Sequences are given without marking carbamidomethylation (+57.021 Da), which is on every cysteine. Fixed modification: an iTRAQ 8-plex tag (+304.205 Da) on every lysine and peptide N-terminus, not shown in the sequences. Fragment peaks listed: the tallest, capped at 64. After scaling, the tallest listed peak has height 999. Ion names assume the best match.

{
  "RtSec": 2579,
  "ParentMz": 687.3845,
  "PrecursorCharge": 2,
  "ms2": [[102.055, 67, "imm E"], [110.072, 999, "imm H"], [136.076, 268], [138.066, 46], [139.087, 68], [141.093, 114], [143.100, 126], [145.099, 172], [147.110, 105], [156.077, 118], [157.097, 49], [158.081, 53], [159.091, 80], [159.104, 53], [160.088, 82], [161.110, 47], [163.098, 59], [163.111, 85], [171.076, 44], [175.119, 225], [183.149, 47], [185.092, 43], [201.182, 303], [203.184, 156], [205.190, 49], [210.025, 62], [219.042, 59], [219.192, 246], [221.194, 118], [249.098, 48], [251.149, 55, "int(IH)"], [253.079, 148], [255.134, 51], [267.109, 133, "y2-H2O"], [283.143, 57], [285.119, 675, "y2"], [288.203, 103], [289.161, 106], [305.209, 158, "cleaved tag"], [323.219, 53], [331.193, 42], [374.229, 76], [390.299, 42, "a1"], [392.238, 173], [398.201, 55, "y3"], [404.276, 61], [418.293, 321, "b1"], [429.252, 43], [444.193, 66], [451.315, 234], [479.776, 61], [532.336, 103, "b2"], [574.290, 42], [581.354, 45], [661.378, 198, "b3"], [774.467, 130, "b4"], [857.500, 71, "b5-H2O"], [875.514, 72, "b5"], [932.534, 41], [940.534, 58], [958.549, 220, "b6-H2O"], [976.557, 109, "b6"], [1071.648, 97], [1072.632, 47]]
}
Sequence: LNELTTIHE, probability 99%
Elemental formula: C53[13C]7H100N15[15N]O20; Theoretical neutral mass: 1372.7505 Da; Error: +2.9 ppm; Bonds covered: 7 of 8; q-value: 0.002; Cleavage: one end was not made by the enzyme; Residues the ladder does not order: H8-E9

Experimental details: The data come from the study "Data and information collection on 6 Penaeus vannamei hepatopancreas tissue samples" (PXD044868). organism=Penaeus vannamei. Recorded for this sample: material: hepatopancreas; treatment: white spot syndrome virus infection; time: 12 h post infection. Proteolytic enzyme: trypsin. These spectra were measured on Q Exactive HF.